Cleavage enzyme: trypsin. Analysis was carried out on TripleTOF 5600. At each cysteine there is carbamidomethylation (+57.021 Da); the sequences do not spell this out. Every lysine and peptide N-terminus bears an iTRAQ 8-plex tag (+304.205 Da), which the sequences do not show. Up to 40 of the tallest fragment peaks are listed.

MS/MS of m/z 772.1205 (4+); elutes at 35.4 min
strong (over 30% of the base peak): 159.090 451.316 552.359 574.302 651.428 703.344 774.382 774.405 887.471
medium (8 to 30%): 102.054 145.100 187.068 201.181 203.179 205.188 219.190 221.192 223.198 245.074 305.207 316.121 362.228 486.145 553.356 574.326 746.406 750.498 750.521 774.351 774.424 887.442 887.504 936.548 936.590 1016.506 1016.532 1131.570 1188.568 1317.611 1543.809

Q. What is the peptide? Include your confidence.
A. GPDEALEDGEEGSDDEAEWVVTK
How sure: 0.99
Lower-ranked matches: n/a

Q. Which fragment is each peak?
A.
m/z 102.054: immonium E
m/z 159.090: immonium W
m/z 245.074: int. DE
m/z 362.228: b1
m/z 451.316: y1
m/z 552.359: y2
m/z 574.302: b3
m/z 651.428: y3
m/z 703.344: b4
m/z 750.498: y4
m/z 774.405: b5
m/z 887.471: b6
m/z 936.590: y5
m/z 1016.532: b7
m/z 1188.568: b9
m/z 1317.611: b10

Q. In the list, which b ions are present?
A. b1, b3, b4, b5, b6, b7, b9 and b10.

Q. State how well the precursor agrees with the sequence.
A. The expected m/z is 772.1200, making the error +0.7 ppm.

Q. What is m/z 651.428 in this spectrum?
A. What appears at m/z 651.428 is y3, namely the last 3 residues (VTK), charge 1+.